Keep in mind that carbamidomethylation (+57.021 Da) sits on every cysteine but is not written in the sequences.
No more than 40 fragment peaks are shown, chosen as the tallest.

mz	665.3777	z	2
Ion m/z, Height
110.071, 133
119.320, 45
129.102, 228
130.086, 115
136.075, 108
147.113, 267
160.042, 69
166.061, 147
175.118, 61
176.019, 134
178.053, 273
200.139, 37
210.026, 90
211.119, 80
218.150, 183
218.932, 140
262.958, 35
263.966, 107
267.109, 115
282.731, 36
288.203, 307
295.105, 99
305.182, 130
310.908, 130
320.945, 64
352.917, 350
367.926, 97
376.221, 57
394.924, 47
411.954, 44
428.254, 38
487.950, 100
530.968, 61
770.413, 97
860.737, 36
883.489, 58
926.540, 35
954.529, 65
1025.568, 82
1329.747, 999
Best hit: ARVTEGVGLAASAK
Match confidence: 0.99
Modifications: none | Formula: C56H100N18O19 | Error: -0.3 ppm | Precursor neutral mass: 1328.741 Da | Order not fixed by the main ion series: A1-T4, E5-G8
What each peak is: [(1329.747, "precursor+"), (147.113, "y1+"), (129.102, "y1-H2O+"), (218.150, "y2+"), (305.182, "y3+"), (130.086, "y1-NH3+"), (770.413, "b8+"), (1025.568, "b11+"), (211.119, "b2-NH3+"), (954.529, "b10+"), (883.489, "b9+"), (376.221, "y4+"), (428.254, "b4+"), (200.139, "y2-H2O+"), (926.540, "a10+")]

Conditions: Enzyme used for proteolysis: trypsin. The data come from Orbitrap Fusion. Charge deconvolution was applied to those fragments whose charge was readable.